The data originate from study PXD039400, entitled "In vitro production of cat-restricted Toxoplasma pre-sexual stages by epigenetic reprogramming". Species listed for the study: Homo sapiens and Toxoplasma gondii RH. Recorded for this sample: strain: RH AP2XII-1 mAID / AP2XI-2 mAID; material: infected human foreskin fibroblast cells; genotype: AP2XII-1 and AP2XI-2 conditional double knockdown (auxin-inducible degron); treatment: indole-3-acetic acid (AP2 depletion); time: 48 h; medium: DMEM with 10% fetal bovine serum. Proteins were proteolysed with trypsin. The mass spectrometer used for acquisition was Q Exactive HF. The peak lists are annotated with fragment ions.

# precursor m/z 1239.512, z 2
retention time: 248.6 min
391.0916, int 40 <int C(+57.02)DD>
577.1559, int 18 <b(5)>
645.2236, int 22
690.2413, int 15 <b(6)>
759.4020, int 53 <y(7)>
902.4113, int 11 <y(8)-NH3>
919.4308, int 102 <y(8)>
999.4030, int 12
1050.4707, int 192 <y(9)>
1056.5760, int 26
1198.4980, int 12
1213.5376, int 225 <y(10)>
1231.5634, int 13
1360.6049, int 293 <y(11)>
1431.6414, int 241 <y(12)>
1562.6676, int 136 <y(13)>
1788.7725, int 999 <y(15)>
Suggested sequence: GEC(+57.02)DDLPEMAFYMC(+57.02)GGLEEVR - 0.90
Modified residues: carbamidomethylation on C3 and carbamidomethylation on C14; Theoretical neutral mass: 2477.0008 Da; Share of listed intensity explained: 96%; Bond coverage: 9 of 20; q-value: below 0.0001; Protein: ATP synthase subunit beta (BN1205_072870, A0A0F7UVN4); Location: 526-546; Order not shown by the fragments: G1-D5, P7-E8, G15-R21